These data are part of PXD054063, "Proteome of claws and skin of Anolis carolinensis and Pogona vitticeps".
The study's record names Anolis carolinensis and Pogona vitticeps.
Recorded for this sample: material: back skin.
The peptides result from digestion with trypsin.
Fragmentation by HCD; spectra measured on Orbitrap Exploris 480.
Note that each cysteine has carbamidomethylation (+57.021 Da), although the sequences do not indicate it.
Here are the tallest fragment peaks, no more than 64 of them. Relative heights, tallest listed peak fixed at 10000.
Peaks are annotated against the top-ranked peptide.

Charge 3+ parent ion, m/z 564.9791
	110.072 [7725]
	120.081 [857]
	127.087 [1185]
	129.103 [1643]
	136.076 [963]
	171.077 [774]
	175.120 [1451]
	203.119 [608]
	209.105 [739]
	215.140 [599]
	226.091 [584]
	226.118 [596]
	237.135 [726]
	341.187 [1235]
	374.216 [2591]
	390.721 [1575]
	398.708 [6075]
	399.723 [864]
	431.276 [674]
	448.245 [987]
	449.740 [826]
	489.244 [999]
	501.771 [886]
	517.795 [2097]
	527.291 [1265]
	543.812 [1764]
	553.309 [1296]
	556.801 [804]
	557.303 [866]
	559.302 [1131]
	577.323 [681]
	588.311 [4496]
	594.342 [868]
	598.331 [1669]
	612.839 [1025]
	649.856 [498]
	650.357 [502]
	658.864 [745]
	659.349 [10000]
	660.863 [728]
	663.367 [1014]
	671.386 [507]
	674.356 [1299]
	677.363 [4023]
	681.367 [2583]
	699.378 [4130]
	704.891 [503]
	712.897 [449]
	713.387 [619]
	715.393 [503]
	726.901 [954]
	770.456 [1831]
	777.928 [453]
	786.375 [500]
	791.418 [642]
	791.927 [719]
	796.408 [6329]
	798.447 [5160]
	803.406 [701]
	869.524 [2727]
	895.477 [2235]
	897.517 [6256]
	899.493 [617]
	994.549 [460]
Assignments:
175.120 y1
374.216 y3
489.244 y4
588.311 y5
659.349 y6
796.408 y7
398.708 y7++
895.477 y8
448.245 y8++
994.549 y9
527.291 b5
598.331 b6
699.378 b7
798.447 b8
399.723 b8++
897.517 b9
517.795 b10++
553.309 b11++
681.367 b7-H2O
341.187 b7-H2O++
390.721 b8-H2O++
671.386 a7
770.456 a8
869.524 a9
559.302 p-NH3+++
209.105 int(HA)
237.135 int(VH)
110.072 immonium H
Match: RAEAVATVVHAVDQAR - 0.99
PTMs: none; Elemental formula: C71H121N25O23; Precursor mass error: +5.2 ppm; Matched intensity: 71%; Bonds covered: 10 of 15; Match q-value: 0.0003; Protein match: Titin (TTN, A0ABM5EUM0)